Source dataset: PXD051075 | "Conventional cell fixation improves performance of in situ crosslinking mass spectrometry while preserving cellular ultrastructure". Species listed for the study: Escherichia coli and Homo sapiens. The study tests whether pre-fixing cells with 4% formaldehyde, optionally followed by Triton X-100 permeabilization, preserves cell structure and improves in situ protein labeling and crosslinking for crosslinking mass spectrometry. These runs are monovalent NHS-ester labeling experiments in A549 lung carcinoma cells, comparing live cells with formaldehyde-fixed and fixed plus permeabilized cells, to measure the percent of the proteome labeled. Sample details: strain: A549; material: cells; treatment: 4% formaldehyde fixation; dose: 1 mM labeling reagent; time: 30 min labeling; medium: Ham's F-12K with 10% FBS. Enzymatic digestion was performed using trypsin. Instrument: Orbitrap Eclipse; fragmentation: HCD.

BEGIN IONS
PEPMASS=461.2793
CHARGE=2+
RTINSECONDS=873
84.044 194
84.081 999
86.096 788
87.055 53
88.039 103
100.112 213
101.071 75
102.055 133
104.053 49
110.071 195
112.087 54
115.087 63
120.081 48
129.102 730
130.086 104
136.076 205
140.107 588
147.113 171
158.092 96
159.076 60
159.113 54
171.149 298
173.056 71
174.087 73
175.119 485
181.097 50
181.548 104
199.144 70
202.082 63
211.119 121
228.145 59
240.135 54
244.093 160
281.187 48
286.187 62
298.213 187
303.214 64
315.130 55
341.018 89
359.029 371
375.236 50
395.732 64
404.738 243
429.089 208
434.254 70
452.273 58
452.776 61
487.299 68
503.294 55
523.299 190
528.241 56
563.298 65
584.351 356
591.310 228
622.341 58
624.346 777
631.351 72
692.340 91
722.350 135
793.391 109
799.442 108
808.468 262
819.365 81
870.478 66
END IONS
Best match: IK(prop)TGYKR
Probability correct: 0.90
PTMs: propionylation on K2; Molecular formula: C42H72N12O11; Calculated monoisotopic mass: 920.5444 Da; Taxon: Homo sapiens; Measured neutral mass: 920.544 Da
Fragment assignments: 84.081 -> immonium K-NH3, 86.096 -> immonium L/I, 112.087 -> immonium R-NH3, 136.076 -> immonium Y, 158.092 -> y(1)-NH3, 175.119 -> y(1), 281.187 -> b(2)-NH3, 286.187 -> y(2)-NH3, 298.213 -> b(2), 303.214 -> y(2), 395.732 -> y(6)-H2O^2, 404.738 -> y(6)^2, 452.273 -> parent-H2O^2, 452.776 -> parent-H2O^2 M+1, 523.299 -> y(4), 624.346 -> y(5), 808.468 -> y(6)